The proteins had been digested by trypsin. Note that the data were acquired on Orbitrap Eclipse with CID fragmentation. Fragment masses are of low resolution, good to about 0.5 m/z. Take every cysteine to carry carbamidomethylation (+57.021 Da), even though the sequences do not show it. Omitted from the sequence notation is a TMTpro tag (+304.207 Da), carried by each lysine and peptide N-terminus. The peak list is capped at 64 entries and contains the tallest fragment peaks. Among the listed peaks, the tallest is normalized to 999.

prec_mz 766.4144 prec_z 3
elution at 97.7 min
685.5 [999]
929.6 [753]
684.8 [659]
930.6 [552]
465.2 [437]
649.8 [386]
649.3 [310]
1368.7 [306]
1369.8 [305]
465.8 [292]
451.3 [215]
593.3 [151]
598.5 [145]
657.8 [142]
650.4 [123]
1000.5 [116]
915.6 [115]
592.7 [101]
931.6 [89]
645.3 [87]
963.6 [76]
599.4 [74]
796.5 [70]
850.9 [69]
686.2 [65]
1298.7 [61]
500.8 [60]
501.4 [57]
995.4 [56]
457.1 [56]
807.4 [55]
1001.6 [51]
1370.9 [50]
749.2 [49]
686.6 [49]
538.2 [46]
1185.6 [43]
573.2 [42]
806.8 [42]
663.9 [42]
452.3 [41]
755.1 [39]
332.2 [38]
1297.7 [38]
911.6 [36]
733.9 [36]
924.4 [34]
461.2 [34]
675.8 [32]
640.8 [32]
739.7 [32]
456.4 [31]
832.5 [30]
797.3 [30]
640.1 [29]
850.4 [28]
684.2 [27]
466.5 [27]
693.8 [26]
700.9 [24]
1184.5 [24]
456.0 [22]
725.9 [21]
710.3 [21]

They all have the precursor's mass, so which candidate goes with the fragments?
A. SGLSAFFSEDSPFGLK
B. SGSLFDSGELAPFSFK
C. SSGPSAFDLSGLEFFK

Choose B, SGSLFDSGELAPFSFK.

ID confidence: very strong, 99%
Fragment annotation: 685.5 = y3; 929.6 = y5; 684.8 = b11²⁺; 930.6 = y5 M+1; 465.2 = y5²⁺; 649.3 = b4 or b10²⁺; 1368.7 = b11; 1369.8 = b11 M+1; 451.3 = y1; 593.3 = b9²⁺; 598.5 = y2; 1000.5 = y6; 599.4 = y2 M+1; 796.5 = b5; 500.8 = y6²⁺; 1001.6 = y6 M+1; 452.3 = y1 M+1; 1297.7 = b10; 832.5 = y4; 850.4 = b14²⁺; 693.8 = y10²⁺; 1184.5 = b9